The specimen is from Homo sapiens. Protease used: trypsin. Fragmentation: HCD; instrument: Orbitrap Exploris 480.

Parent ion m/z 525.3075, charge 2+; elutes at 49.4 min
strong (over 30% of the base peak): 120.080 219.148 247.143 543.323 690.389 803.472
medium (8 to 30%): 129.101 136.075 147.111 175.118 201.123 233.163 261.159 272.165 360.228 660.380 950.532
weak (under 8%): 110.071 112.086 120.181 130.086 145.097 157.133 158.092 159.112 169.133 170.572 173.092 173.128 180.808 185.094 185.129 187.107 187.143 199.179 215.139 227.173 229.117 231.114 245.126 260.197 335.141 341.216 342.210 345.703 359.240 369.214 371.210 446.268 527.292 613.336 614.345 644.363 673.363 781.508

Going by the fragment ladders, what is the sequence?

Taking the precursor at m/z 525.3075 with its charge of 2+, we get a neutral mass of 1048.600 Da.

y ions read from the C-terminal end; the starting point is water plus a proton (19.018):
y1 175.118: +156.100 = R
y3 359.240: +184.122 = a gap that could be A + L/I
y4 446.268: +87.028 = S
y5 543.323: +97.055 = P
y6 690.389: +147.066 = F
y7 803.472: +113.083 = L/I
y8 950.532: +147.060 = F
MH+ minus the last y ion: 99.08 = V

The b ions, taken from the N-terminus, build up from a proton (1.007):
b2 247.143: +246.136 = a gap that could be F + V
b3 360.228: +113.085 = L/I

What the steps support is VFLFPS(184.122 Da)R; they leave the rest open. L = Leu or Ile.

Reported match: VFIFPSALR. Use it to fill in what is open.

184.122: AL, 184.121 by calculation
Its calculated mass is 1048.607 Da, and the precursor gives 1048.600.

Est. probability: 99%
What each peak is:
543.323: y5
247.143: b2
120.080: Imm-F
803.472: y7
690.389: y6
219.148: a2
175.118: y1
233.163: internal-FI-CO
950.532: y8
272.165: y5++
261.159: internal-FI
360.228: b3
446.268: y4
359.240: y3
345.703: y6++
158.092: y1-NH3
157.133: internal-AL-CO
245.126: internal-FP
673.363: b6-H2O
369.214: internal-PSAL
112.086: Imm-R-NH3
342.210: y3-NH3
185.129: internal-AL